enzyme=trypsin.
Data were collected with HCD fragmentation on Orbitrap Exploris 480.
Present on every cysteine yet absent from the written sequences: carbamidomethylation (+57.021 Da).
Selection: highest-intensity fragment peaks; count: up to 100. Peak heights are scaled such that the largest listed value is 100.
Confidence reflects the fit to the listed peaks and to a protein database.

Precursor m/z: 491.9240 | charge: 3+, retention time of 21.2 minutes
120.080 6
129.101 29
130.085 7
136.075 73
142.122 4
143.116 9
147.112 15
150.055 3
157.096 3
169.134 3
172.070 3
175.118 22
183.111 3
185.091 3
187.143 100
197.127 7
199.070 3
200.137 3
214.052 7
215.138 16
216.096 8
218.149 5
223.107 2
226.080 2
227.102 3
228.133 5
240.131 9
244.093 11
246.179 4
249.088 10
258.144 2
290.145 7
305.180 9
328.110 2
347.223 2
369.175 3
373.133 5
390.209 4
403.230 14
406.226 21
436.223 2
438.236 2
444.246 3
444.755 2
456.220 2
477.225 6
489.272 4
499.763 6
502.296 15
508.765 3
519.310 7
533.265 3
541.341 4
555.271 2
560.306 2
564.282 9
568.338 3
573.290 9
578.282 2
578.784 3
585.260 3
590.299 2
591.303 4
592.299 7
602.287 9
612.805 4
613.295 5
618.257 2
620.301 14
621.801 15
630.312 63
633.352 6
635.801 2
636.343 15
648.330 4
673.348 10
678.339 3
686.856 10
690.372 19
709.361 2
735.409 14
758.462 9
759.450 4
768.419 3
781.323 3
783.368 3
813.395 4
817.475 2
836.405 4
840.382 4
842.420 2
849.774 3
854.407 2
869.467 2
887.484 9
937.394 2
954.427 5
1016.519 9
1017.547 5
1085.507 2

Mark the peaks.
175.118: y1, 290.145: y2, 403.230: y3, 502.296: y4, 758.462: y6, 887.484: y7, 444.246: y7++, 1016.519: y8, 508.765: y8++, 573.290: y9++, 630.312: y10++, 686.856: y11++, 215.138: b2, 869.467: y7-H2O, 499.763: y8-H2O++, 564.282: y9-H2O++, 621.801: y10-NH3++, 678.339: y11-NH3++, 197.127: b2-H2O, 187.143: a2, 200.137: int. LN-CO, 216.096: int. NE-CO, 226.080: int. NE-H2O, 228.133: int. LN, 240.131: int. EK-H2O, 244.093: int. NE, 258.144: int. EK, 373.133: int. NEE

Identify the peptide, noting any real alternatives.
TLNEEEKQVIDR 99%

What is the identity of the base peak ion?
That peak, m/z 187.143, is a2: the first 2 residues (TL), charge 1+, minus CO.

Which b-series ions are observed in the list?
b2.

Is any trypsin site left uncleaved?
The sequence shows 1: after K7.

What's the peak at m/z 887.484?
m/z 887.484 corresponds to y7, i.e. the last 7 residues (EKQVIDR), charge 1+.